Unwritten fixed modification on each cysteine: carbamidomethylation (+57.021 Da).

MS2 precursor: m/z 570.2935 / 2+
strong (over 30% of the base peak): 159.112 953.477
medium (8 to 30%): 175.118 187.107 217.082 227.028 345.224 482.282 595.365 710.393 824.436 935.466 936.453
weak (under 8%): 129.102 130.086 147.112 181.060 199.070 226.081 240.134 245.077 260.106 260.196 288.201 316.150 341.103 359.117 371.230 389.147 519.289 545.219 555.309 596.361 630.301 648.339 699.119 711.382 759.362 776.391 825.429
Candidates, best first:
1. SVENDIHGLR: 99%
Formula: C47H78N16O17; Precursor mass error: -0.6 ppm; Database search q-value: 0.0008; From protein: Keratin, type I cytoskeletal 18 (KRT18, P05783); Protein's organism: Homo sapiens; Observed mass: 1138.572 Da; Cleavage: one end was not made by the enzyme
Annotation:
159.112 a2
953.477 y8
187.107 b2
824.436 y7
482.282 y4
345.224 y3
595.365 y5
175.118 y1
710.393 y6
935.466 y8-H2O
936.453 y8-NH3
359.117 int END
545.219 b5
288.201 y2
316.150 b3

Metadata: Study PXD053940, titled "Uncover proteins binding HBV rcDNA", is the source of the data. The material is from Homo sapiens. Conditions of this sample: strain: HepG2-NTCP-K7; material: cell extract; time: 5 min; extract: streptavidin bead pull-down, urea elution. Protein digestion was performed with trypsin. Which instrument and fragmentation? Orbitrap Exploris 480 and HCD.